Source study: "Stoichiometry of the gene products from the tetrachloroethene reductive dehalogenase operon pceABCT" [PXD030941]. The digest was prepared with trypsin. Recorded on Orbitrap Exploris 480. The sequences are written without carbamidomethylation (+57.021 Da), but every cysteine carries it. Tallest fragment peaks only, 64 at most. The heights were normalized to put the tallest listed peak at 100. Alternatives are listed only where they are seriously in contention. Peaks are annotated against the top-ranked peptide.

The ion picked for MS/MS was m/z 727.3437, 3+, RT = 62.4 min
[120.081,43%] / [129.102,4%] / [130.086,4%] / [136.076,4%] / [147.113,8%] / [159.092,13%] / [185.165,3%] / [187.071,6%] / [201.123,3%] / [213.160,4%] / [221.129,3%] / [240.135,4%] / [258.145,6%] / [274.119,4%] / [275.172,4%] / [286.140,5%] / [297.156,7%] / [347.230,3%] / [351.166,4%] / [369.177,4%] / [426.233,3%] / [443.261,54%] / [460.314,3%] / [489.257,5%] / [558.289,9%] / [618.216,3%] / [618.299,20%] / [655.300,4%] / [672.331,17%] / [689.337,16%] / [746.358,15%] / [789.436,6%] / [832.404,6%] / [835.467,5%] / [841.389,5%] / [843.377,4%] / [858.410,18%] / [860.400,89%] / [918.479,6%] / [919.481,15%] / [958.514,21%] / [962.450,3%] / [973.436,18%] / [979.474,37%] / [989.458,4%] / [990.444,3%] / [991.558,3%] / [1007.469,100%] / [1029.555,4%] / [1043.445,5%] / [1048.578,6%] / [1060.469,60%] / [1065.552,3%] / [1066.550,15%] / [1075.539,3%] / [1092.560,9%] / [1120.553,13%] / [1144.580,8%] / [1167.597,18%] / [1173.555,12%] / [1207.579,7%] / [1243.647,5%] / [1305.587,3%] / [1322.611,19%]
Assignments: 1007.469 b9, 860.400 b8, 1060.469 y9, 443.261 y4, 120.081 immonium F, 979.474 a9, 618.299 b5, 1322.611 b12, 973.436 y8, 858.410 y7, 672.331 y6, 689.337 b6, 746.358 b7, 1120.553 b10, 159.092 immonium W, 1173.555 y10, 558.289 y5, 1092.560 a10, 147.113 y1, 1207.579 b11, 297.156 int. PAQ, 832.404 a8, 258.145 y2-NH3, 1043.445 y9-NH3, 489.257 b4, 841.389 y7-NH3, 843.377 b8-NH3, 129.102 y1-H2O, 275.172 y2, 989.458 b9-H2O, 655.300 y6-NH3, 130.086 y1-NH3, 201.123 int. LS, 990.444 b9-NH3, 426.233 y4-NH3, 1305.587 b12-NH3
Possible peptides:
* RGQFEAGNFLSDWNDPAQK, confident
Precursor error: +0.5 ppm | Matched intensity: 79% | Cleavages seen: 14 of 18